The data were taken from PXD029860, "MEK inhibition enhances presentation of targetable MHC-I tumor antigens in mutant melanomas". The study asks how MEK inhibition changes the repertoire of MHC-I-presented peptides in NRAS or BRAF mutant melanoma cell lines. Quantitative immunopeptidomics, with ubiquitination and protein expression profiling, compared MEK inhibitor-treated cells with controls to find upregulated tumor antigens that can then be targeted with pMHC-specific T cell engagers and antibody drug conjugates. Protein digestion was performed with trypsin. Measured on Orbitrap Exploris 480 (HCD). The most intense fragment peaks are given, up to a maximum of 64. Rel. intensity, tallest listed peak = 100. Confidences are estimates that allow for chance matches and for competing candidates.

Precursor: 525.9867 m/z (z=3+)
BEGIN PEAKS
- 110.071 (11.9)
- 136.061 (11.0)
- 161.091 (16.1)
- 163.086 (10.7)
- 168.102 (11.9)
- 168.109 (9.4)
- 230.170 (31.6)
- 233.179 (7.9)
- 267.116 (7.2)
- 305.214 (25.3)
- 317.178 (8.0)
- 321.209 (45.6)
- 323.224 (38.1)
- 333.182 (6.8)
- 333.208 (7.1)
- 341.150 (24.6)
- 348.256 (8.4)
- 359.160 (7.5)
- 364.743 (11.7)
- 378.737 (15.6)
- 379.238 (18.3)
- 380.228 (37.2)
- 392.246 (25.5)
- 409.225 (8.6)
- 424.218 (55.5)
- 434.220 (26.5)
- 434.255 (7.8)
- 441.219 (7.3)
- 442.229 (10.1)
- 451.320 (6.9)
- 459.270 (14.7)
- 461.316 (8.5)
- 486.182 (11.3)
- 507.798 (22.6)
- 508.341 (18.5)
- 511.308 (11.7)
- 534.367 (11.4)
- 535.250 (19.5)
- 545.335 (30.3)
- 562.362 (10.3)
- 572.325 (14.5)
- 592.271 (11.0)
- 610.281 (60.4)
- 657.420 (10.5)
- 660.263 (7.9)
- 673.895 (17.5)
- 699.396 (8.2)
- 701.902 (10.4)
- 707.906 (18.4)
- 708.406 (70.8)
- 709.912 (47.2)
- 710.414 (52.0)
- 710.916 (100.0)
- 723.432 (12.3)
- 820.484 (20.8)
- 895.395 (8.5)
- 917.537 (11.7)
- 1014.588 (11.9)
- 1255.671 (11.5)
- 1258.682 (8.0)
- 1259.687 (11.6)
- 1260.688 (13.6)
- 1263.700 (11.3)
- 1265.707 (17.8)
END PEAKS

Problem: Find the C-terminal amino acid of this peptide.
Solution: K = lysine.

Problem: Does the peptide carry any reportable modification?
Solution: Yes, modified as follows: a TMTpro tag on the N-terminus and a TMTpro tag on K9.

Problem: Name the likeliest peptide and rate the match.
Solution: [+304.2071]-RTPPPSQGK[+304.2071] (prob. 0.99)

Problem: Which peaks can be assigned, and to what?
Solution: 305.214: whole tag, 321.209: b3-H2O++, 378.737: b4++, 451.320: y1, 459.270: y6++, 461.316: b1, 507.798: y7++, 508.341: y2, 534.367: a2, 545.335: b2-NH3, 562.362: b2, 723.432: y4, 820.484: y5, 917.537: y6, 1014.588: y7